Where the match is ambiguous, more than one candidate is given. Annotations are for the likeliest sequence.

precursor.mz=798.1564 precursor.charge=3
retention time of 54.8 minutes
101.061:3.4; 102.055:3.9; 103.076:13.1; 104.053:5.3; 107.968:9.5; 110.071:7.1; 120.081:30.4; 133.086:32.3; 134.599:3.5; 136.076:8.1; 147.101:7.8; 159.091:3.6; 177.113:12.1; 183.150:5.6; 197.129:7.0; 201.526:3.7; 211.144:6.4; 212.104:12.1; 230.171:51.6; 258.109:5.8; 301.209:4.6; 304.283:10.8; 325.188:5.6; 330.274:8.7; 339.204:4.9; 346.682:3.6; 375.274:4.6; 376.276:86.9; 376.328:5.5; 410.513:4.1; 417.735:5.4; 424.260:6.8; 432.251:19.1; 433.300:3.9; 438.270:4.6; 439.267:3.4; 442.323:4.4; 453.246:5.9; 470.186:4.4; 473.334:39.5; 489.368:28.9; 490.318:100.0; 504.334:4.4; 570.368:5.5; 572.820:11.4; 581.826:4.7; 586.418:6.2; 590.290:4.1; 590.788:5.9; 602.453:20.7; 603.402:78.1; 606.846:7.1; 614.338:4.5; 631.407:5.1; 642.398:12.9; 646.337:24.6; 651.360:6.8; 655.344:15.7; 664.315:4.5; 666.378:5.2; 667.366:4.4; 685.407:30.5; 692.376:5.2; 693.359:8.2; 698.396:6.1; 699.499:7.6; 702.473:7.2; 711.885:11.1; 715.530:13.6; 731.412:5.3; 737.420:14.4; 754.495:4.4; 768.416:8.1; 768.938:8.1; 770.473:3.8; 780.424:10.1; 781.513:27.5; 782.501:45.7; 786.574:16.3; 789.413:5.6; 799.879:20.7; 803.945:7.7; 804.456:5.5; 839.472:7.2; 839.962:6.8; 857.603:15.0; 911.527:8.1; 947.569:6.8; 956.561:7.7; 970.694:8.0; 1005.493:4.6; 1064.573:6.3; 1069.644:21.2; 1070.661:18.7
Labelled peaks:
102.055	immonium E
104.053	immonium M
110.071	immonium H
230.171	cleaved tag
301.209	b1
339.204	int(PIAG)
376.276	y1
417.735	b6²⁺
438.270	b2
489.368	y2
572.820	b10-H2O²⁺
581.826	b10²⁺
602.453	y3
646.337	b11-H2O²⁺
655.344	b11²⁺
666.378	b4
711.885	b12²⁺
715.530	y4
737.420	b5
768.416	b13²⁺
786.574	y5
803.945	b14²⁺
839.472	b15²⁺
857.603	y6
947.569	b7
970.694	y7
Hits:
  (+229.16)-AHVEAPIAGSM(+15.99)ILAAILLK(+229.16) | confident, 99%
Molecular formula: C104[13C]8H192N24[15N]2O28S
Theoretical neutral mass: 2391.4329 Da
Bonds covered: 15 of 18
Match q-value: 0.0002
Neutral mass: 2391.447 Da
Residues the ladder does not order: V3-E4, A8-S10

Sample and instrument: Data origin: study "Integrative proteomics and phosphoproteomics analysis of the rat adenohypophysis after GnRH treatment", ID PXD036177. The sample comes from Rattus norvegicus. Conditions of this sample: material: adenohypophysis; multiplexed conditions: negative control and GnRH (gonadorelin) treated. For digestion, trypsin was used. Fragment spectra were generated by HCD and measured on Q Exactive HF.